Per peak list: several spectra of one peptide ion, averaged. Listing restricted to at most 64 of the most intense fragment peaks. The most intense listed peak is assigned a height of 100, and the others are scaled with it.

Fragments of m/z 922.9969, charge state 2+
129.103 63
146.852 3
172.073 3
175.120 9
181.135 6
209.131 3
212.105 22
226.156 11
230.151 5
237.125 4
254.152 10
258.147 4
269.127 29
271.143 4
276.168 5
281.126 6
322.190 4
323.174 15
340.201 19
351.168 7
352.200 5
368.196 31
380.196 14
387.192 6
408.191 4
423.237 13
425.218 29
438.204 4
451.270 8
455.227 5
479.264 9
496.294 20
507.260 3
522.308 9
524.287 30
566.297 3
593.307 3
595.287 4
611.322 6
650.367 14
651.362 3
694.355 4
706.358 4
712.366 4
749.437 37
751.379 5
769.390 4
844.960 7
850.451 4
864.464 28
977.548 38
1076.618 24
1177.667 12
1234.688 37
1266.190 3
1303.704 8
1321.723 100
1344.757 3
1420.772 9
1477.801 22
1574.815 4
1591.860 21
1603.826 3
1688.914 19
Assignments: 1321.72: y12, 129.10: a1, 977.55: y8, 749.44: y6, 1234.69: y11, 368.20: b3, 524.29: b5, 425.22: b4, 269.13: int. PNG, 864.46: y7, 1076.62: y9, 1477.80: y14, 212.11: int. PN, 1591.86: y15, 496.29: a5, 340.20: a3, 1688.91: y16, 650.37: y5, 423.24: y3, 1177.67: y10, 226.16: a2, 254.15: b2, 522.31: y4, 175.12: y1, 1303.70: y12-H2O, 844.96: y16 2+, 351.17: b3-NH3, 611.32: b6, 751.38: b8-H2O, 455.23: int. PNGVS, 276.17: y2, 271.14: int. NGV, 408.19: b4-NH3, 850.45: b9-H2O, 769.39: b8, 258.15: int. GTV, 593.31: b6-H2O, 651.36: y5 isotope, 507.26: b5-NH3, 172.07: int. NG
Match: (cam)-VPNGVSGTVIDVQVFTR (almost certain)
Molecular formula: C81H133N23O26; Share of listed intensity explained: 84%; Protein: DNA-directed RNA polymerase subunit beta (rpoB, P0A8V2); Order not shown by the fragments: none

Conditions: Biological source: Escherichia coli. Fragment ions were generated by HCD.